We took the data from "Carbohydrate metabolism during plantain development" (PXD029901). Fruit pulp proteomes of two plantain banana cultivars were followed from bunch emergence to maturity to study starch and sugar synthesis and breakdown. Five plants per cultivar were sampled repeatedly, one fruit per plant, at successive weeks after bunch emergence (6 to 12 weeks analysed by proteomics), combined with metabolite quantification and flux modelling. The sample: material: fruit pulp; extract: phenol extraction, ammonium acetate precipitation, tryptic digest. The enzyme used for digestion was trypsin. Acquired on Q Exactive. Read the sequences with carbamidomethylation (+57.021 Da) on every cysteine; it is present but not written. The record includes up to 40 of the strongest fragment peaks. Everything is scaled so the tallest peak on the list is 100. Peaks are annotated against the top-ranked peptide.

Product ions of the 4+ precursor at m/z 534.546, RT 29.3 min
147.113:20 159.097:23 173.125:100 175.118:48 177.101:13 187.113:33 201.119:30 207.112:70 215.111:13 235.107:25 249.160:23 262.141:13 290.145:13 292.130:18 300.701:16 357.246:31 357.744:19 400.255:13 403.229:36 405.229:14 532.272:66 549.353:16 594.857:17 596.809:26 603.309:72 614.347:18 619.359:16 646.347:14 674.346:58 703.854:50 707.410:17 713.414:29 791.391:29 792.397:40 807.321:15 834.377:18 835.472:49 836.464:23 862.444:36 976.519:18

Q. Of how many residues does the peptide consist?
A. Residues: 19.

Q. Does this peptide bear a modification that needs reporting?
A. Negative.

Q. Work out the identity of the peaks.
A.
175.118  y1
290.145  y2
403.229  y3
532.272  y4
549.353  b5
594.857  b11^2
603.309  y5
674.346  y6
834.377  y7

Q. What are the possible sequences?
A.
* GKHLLLEKPTALCAAELDR (prob. 99%)

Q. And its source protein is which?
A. (wild Malaysian banana) hypothetical protein (GSMUA_136680.1, A0A804IVT3, Musa acuminata), residues 100 to 118.

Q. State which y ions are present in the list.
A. y1, y2, y3, y4, y5, y6 and y7.

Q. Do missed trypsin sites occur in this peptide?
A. It contains 1, located after K2.

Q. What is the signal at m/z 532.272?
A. The signal at m/z 532.272 corresponds to y4, namely the last 4 residues (ELDR), charge 1+.